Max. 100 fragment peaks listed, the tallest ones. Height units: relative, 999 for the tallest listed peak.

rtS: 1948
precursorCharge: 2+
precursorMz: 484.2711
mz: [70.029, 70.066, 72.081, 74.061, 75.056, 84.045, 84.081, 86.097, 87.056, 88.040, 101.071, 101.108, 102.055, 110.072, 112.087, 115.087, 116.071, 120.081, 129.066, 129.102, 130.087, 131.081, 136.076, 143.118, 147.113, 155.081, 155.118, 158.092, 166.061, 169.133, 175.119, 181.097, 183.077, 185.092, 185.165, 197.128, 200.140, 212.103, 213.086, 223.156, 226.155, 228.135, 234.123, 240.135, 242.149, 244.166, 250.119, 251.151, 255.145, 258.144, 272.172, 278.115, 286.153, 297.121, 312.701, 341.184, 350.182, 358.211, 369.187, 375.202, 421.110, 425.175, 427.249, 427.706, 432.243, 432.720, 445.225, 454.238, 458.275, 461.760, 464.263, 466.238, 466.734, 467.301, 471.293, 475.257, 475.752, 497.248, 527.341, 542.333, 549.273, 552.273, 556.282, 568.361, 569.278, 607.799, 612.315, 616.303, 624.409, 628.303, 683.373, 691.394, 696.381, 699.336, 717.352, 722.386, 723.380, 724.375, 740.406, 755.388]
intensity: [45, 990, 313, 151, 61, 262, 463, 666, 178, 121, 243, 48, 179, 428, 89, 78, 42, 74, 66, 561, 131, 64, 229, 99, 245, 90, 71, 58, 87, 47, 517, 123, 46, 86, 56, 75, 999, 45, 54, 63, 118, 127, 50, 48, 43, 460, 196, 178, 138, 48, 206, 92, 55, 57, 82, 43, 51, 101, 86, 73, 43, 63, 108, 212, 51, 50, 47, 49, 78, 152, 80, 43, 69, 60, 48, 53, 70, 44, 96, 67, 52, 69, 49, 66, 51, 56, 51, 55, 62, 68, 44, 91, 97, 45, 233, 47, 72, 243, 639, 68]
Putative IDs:
#1 (+57.02)-GLGDRPAPK, probability 80%
#2 something else, probability 20%
Annotated peaks: 70.066 = Imm-P, 84.081 = Imm-K-NH3, 86.097 = Imm-L/I, 87.056 = a1, 88.040 = Imm-D, 101.108 = Imm-K, 112.087 = Imm-R-NH3, 129.102 = y1-H2O, 130.087 = y1-NH3, 147.113 = y1, 200.140 = a2, 226.155 = y2-H2O, 228.135 = b2, 244.166 = y2, 369.187 = DRP internal, 427.249 = y8^2, 475.752 = precursor-NH3^2, 556.282 = b5, 568.361 = y5, 696.381 = a7, 723.380 = y7-NH3, 724.375 = b7, 740.406 = y7

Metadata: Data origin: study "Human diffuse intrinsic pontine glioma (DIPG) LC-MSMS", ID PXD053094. Derived from Homo sapiens. The proteins had been digested by trypsin. Tandem mass spectra were obtained on Q Exactive HF by means of HCD fragmentation.